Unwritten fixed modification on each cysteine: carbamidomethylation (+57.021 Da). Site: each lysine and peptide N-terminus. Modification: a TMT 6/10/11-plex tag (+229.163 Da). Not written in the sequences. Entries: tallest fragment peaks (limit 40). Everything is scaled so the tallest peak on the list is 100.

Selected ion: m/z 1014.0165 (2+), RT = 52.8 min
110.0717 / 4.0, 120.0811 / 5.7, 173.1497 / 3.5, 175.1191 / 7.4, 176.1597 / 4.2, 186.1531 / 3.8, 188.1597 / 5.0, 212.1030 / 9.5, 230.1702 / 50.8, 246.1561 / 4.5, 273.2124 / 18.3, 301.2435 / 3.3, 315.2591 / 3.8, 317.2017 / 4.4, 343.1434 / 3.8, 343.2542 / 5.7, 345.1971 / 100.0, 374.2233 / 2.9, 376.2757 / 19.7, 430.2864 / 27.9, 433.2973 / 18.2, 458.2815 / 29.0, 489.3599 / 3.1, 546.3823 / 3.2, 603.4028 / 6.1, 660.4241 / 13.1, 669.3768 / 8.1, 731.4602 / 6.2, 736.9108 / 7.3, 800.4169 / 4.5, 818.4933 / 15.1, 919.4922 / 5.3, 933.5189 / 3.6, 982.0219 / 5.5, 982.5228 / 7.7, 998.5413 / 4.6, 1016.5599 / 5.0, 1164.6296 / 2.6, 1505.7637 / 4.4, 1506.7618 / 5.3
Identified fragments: y1 +K 376.2757 | y2 +G 433.2973 | y3 +L 546.3823 | y4 +G 603.4028 | y5 +G 660.4241 | y6 +A 731.4602 | y7 +S 818.4933 | y8 +D 933.5189 | b1 +D 345.1971 | b2 +I 458.2815 | b4 +PN 669.3768 | b5 +M 800.4169 | y9-CH4SO 1016.5599 | y13-CH4SO 1505.7637 | a1 317.2017 | a2 430.2864 | parent-CH4SO²⁺ 982.0219 | int PN 212.1030 | int PNM 343.1434 | imm(F) 120.0811 | cleaved tag 230.1702 | parent-CH4SO²⁺ isotope 982.5228 | y13-CH4SO isotope 1506.7618
Possible sequences: {"DIPNMFM[+15.9949]DSAGGLGK": "90%"}
PTMs: oxidation on M7
Calculated mass: 2026.0269 Da
Explained intensity: 80%
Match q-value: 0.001
Protein match: Erlin-2 (Erlin2, Q8BFZ9)
Protein positions: 300-314
Taxon: Mus musculus
Neutral mass: 2026.018 Da

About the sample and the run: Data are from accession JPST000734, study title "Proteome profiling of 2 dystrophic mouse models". The sample comes from Mus musculus. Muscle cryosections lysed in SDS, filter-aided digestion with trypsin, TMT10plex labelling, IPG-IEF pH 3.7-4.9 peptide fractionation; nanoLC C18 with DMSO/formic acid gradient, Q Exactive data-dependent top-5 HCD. Conditions of this sample: strain: C57BL/6 background; material: tibialis anterior muscle; health: mixed: healthy and Duchenne muscular dystrophy models; time: 80 weeks of age; multiplexed genotypes: wild type, mdx, mdx52 (3 mice each); fraction: IEF fraction 21. Enzymatic digestion was performed using trypsin. MS instrument: Q Exactive | fragmentation: HCD.